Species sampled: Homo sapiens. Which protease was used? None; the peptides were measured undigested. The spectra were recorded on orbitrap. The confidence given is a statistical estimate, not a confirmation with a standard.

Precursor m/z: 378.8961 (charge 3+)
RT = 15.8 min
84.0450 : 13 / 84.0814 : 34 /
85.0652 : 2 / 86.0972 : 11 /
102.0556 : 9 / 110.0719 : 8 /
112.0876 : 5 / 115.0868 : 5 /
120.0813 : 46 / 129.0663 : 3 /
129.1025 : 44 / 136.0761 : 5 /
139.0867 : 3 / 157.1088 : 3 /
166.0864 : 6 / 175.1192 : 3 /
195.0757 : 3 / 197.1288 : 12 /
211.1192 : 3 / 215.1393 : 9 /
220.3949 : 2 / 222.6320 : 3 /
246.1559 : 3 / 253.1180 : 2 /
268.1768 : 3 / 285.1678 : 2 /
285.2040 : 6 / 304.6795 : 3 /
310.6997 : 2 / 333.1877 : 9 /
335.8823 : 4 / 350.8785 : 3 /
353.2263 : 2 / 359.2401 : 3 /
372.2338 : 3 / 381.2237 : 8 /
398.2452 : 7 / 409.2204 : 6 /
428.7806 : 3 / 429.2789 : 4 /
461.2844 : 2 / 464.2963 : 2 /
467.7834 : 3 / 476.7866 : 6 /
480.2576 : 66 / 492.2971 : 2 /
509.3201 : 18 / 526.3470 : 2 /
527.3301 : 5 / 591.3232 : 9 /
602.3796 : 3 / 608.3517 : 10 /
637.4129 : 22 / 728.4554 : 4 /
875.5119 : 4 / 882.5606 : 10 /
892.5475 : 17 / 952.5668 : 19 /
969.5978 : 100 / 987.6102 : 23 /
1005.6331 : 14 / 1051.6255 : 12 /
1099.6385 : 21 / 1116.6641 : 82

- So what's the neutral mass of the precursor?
  1133.666 Da; that is (m/z − 1.00728) times 3.

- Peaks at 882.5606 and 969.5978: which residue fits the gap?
  Gap 87.0372: serine (S), residue mass 87.0320.

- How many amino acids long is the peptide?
  Residue count: 9.

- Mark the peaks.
  166.09 [y1+], 253.12 [y2+], 409.22 [y3+], 480.26 [y4+], 608.35 [y5+], 304.68 [y5++], 246.16 [y6+++], 892.55 [y7+], 1005.63 [y8+], 335.88 [y8+++], 527.33 [b4+], 882.56 [b7+], 969.60 [b8+], 591.32 [y5-NH3+], 381.22 [b3-H2O+], 509.32 [b4-H2O+], 637.41 [b5-H2O+], 952.57 [b8-NH3+], 476.79 [b8-NH3++], 102.06 [a1+], 215.14 [a2+], 285.20 [internal RK], 84.05 [imm. E-H2O], 84.08 [imm. K-NH3], 86.10 [imm. L/I], 112.09 [imm. R-NH3], 120.08 [imm. F]

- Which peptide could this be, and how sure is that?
  EIRKKARSF
Certainty: strong, 95%
Lower-ranked matches: none